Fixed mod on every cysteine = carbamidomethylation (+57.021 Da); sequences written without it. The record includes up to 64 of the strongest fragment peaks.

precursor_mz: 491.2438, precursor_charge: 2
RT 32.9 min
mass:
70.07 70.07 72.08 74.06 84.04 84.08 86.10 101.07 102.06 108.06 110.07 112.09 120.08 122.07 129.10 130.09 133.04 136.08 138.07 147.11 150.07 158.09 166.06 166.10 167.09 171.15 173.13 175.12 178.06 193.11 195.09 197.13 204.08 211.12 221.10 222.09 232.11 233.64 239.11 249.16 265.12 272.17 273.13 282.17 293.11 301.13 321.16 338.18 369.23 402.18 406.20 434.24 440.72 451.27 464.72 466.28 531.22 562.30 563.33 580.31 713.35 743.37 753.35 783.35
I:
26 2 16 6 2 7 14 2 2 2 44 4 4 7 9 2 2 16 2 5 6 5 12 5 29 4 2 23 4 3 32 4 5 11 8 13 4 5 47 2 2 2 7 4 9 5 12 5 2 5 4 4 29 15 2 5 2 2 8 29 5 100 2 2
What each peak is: y1 175.12; y2 338.18; y3 451.27; y4 580.31; y5 743.37; y6^2 440.72; b2 239.11; b3 402.18; b4 531.22; y1-NH3 158.09; y2-NH3 321.16; y3-NH3 434.24; y4-H2O 562.30; b2-H2O 221.10; a1 74.06; a2 211.12; int YE-CO 265.12; int HY-CO 273.13; int YE 293.11; int HY 301.13; int YEL 406.20; imm. E-H2O 84.04; imm. L/I 86.10; imm. E 102.06; imm. H 110.07; imm. R-NH3 112.09; imm. Y 136.08
Sequence: THYELYR (prob. 99%)
Modified residues: none
Molecular formula: C45H64N12O13
Calculated mass: 980.4716 Da
Precursor error: +1.5 ppm
Explained intensity: 63%
From protein: Septin (MEDL_22122, A0A8S3RF37)
Location: 292-298
Protein's organism: Mytilus edulis
Residues the ladder does not order: none

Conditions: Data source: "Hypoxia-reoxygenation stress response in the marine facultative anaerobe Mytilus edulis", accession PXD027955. organism=Mytilus edulis. Experimental condition: material: digestive gland mitochondria; extract: phosphoprotein enrichment; treatment: hypoxia-reoxygenation (10 min anoxia, 15 min reoxygenation). enzyme=trypsin. MS used: Q Exactive.